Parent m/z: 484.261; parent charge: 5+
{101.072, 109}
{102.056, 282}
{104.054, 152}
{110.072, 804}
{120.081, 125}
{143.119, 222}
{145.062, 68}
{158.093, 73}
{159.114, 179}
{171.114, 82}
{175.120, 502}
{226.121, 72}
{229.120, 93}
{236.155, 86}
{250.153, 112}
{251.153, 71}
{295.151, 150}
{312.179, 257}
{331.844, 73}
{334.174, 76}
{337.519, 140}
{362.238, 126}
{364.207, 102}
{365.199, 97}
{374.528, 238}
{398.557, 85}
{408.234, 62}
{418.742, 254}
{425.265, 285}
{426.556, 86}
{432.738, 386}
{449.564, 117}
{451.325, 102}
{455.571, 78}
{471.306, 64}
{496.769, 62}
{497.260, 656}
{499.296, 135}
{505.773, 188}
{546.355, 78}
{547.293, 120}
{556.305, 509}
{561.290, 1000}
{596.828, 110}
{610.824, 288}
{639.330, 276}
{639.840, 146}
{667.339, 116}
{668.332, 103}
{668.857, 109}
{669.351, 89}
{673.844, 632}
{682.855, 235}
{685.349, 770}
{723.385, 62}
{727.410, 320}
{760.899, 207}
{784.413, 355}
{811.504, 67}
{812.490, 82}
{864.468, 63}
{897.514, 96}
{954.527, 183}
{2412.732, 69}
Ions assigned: {"101.072": "Q immonium", "102.056": "E immonium", "104.054": "M immonium", "110.072": "H immonium", "143.119": "int(GL-CO)", "145.062": "int(GS)", "158.093": "y1-NH3", "171.114": "int(GL)", "175.120": "y1", "229.120": "y5+++", "250.153": "b2++", "251.153": "int(HL)", "295.151": "y2-NH3", "312.179": "y2", "331.844": "b6+++", "334.174": "y5-H2O++", "362.238": "b1", "364.207": "b4++", "374.528": "b7+++", "408.234": "y3-NH3", "425.265": "y3", "426.556": "b9+++", "432.738": "b5++", "455.571": "b10+++", "471.306": "a2", "497.260": "b6++", "499.296": "b2", "556.305": "y4", "561.290": "b7++", "610.824": "b8++", "639.330": "b9++", "667.339": "y5-H2O", "673.844": "b10-H2O++", "682.855": "b10++", "685.349": "y5", "723.385": "b11-H2O++", "727.410": "b4", "760.899": "b12++", "784.413": "y6", "864.468": "b5", "897.514": "y7", "954.527": "y8"}
Ranking:
1) [TMTpro]-GHLDHEQVGSVGLVEMLHR [99%]
Elemental formula: C98[13C]7H170N30[15N]2O31S | Calculated monoisotopic mass: 2416.2606 Da | Bonds covered: 17 of 18 | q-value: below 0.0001 | Source protein: WD repeat domain phosphoinositide-interacting protein 4 (Wdr45, Q91VM3) | Neutral mass: 2416.269 Da | Residues whose order the peaks leave open: L3-D4

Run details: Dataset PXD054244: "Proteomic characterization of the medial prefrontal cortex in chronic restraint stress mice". Organism of origin: Mus musculus. Recorded for this sample: material: medial prefrontal cortex. Enzymatic digestion was performed using trypsin. Instrument for these spectra: Orbitrap Fusion Lumos.